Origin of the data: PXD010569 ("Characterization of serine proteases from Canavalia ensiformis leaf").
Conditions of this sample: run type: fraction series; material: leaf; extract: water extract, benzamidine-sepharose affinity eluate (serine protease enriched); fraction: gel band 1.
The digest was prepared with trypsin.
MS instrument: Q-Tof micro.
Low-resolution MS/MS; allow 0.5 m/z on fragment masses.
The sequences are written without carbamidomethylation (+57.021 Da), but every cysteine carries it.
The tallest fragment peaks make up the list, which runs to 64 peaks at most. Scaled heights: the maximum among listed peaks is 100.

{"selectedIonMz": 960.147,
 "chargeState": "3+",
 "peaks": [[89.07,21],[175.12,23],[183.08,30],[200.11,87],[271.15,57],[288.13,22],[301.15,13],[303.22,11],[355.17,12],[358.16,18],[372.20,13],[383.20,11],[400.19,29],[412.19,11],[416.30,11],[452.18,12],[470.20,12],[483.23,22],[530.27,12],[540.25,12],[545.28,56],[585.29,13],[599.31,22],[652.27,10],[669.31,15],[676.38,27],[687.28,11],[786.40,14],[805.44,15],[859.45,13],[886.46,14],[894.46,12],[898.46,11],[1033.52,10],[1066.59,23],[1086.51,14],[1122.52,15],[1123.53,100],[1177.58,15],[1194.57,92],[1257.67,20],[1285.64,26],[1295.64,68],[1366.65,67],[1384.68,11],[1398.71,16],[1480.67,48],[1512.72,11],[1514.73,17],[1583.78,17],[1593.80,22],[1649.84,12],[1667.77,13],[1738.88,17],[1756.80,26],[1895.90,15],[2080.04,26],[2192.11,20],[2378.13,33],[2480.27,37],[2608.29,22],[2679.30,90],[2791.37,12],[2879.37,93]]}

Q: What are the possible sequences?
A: AQAETGEIKGHYLNATAGTCEEMIKR
Conf.: near certain, 99%

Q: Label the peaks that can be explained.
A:
* 175.12 = y1
* 303.22 = y2
* 416.30 = y3
* 676.38 = y5
* 805.44 = y6
* 1066.59 = y8
* 1123.53 = y9
* 1194.57 = y10
* 1295.64 = y11
* 1366.65 = y12
* 1480.67 = y13
* 1593.80 = y14
* 1756.80 = y15
* 2192.11 = y19
* 2378.13 = y21
* 2608.29 = y23
* 2679.30 = y24
* 200.11 = b2
* 271.15 = b3
* 400.19 = b4
* 687.28 = b7
* 1122.52 = b11
* 1285.64 = b12
* 1398.71 = b13
* 1512.72 = b14
* 1583.78 = b15
* 859.45 = b24³⁺
* 1177.58 = y10-NH3
* 183.08 = b2-NH3
* 383.20 = b4-NH3
* 540.25 = b6-H2O
* 669.31 = b7-H2O
* 1667.77 = b16-NH3
* 1895.90 = b19-H2O
* 372.20 = a4
* 1257.67 = a12
* 483.23 = b5-H2O or y7²⁺
* 530.27 = y4-NH3 or a6
* 1738.88 = y15-H2O or b17-NH3